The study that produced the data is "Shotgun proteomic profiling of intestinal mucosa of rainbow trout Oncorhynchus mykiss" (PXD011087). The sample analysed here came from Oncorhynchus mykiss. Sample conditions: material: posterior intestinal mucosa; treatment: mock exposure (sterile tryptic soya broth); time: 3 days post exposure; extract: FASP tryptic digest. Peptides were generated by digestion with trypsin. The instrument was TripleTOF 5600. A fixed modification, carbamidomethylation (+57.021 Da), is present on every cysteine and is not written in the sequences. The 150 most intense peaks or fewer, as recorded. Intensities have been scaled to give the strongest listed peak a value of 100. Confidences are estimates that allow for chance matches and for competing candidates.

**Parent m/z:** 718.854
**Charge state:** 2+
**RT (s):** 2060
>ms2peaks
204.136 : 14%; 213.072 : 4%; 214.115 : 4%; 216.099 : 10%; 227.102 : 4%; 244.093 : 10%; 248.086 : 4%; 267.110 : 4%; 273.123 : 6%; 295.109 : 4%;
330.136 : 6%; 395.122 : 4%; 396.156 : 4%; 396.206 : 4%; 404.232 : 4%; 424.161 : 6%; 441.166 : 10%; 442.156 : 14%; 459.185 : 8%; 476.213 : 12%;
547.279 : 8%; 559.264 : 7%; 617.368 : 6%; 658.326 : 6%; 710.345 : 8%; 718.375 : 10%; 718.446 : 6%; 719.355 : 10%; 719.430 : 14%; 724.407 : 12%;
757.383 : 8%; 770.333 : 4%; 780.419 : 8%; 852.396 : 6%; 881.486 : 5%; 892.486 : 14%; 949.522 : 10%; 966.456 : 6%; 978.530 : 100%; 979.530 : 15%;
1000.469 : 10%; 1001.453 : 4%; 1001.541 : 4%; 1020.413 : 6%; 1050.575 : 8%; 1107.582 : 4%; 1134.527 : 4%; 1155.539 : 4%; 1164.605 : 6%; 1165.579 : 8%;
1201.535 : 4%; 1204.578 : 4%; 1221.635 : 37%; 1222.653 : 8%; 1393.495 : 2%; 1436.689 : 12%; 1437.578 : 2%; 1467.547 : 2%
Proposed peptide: SQGGEPTYNVTVGK
Confidence: likely
Other candidates: SQGGEPTYNVSIGK [long shot]
What each peak is (first sequence): 204.14 y2+; 216.10 b2+; 244.09 internal GGE; 273.12 b3+; 330.14 b4+; 441.17 b5-H2O+; 442.16 b5-NH3+; 459.19 b5+; 617.37 y6+; 710.35 p-NH3++; 780.42 y7+; 881.49 y8+; 978.53 y9+; 979.53 y9+ M+1; 1107.58 y10+; 1134.53 b11+; 1164.61 y11+; 1204.58 y12-NH3+; 1221.64 y12+